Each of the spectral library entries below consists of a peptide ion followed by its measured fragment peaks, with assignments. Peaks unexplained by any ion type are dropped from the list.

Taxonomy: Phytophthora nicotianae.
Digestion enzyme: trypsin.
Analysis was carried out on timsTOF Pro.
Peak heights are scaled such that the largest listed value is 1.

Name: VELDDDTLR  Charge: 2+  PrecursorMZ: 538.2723
[229.119, 0.030] b2
[389.259, 0.033] y3
[457.233, 0.012] b4
[504.282, 0.077] y4
[601.293, 0.016] y5-H2O
[619.312, 0.239] y5
[716.317, 0.041] y6-H2O
[734.336, 0.498] y6
[847.420, 1.000] y7
[958.452, 0.071] y8-H2O
[976.463, 0.429] y8
Probability correct: 0.99

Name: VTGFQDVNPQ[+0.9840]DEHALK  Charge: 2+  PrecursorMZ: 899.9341
[533.271, 0.044] b5
[597.336, 0.036] y5
[648.302, 0.052] b6
[712.368, 0.026] y6
[729.351, 0.033] b7-H2O
[747.371, 0.060] b7
[843.404, 0.028] b8-H2O
[861.411, 0.086] b8
[938.462, 0.147] y8
[1052.507, 0.087] y9
[1266.592, 0.042] y11
[1394.669, 0.028] y12
[1652.743, 0.024] b15
[1699.801, 0.072] y15
[1798.865, 1.000] precursor
Probability correct: 0.95

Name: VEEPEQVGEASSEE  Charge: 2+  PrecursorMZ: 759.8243
[346.124, 0.042] y3-H2O
[358.163, 0.062] b3
[451.171, 0.140] y4
[454.232, 0.049] internal PEQV
[522.207, 0.180] y5
[640.293, 0.048] internal PEQVGE
[690.261, 0.113] y7-H2O
[708.272, 0.690] y7
[712.315, 0.325] b6
[807.344, 0.241] y8
[811.387, 1.000] b7
[935.401, 0.051] y9
[997.451, 0.180] b9
[1155.522, 0.058] b11
[1161.506, 0.130] y11
[1242.549, 0.045] b12
Probability correct: 0.99

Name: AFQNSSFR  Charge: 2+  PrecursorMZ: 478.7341
[322.191, 0.045] y2
[409.220, 0.039] y3
[434.704, 0.031] y7-NH3++
[496.253, 0.156] y4
[593.272, 0.077] y5-NH3
[610.298, 0.906] y5
[720.351, 0.184] y6-H2O
[721.329, 0.318] y6-NH3
[738.353, 1.000] y6
[885.425, 0.079] y7
Probability correct: 0.99